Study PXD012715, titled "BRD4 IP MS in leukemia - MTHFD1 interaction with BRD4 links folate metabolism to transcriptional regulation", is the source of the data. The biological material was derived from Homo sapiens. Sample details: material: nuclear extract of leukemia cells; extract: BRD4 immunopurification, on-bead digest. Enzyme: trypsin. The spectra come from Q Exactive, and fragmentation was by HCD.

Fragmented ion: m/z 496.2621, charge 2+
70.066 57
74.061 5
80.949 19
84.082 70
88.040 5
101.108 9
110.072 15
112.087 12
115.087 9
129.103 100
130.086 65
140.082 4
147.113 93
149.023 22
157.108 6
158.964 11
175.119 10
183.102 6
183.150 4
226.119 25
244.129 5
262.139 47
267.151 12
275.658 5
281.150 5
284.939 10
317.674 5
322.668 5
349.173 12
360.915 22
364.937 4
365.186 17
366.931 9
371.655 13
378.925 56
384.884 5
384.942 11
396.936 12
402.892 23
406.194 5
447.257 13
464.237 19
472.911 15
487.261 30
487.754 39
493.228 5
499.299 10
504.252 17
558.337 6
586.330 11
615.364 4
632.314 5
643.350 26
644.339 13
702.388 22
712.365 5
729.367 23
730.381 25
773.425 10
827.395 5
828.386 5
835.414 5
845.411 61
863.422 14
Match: RLAGTSGSDK
How sure: confident, 99%
Modifications: none | Monoisotopic mass: 990.5094 Da | Precursor mass error: +0.2 ppm | Backbone bonds with an ion: 6 of 9 | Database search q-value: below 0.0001 | Organism: Homo sapiens | Measured neutral mass: 990.510 Da
Annotation:
- 129.10: y1-H2O+
- 147.11: y1+
- 84.08: imm. K-NH3
- 130.09: y1-NH3+
- 845.41: b9+
- 262.14: y2+
- 487.75: prec-NH3++
- 487.26: prec-H2O++
- 643.35: b7+
- 730.38: b8+
- 702.39: a8+
- 349.17: y3+
- 112.09: imm. R-NH3
- 586.33: b6+
- 499.30: b5+
- 101.11: imm. K
- 558.34: a6+
- 244.13: y2-H2O+
- 74.06: imm. T
- 827.40: b9-H2O+
- 406.19: y4+
- 88.04: imm. D
- 835.41: y9+
- 828.39: b9-NH3+
- 493.23: y5+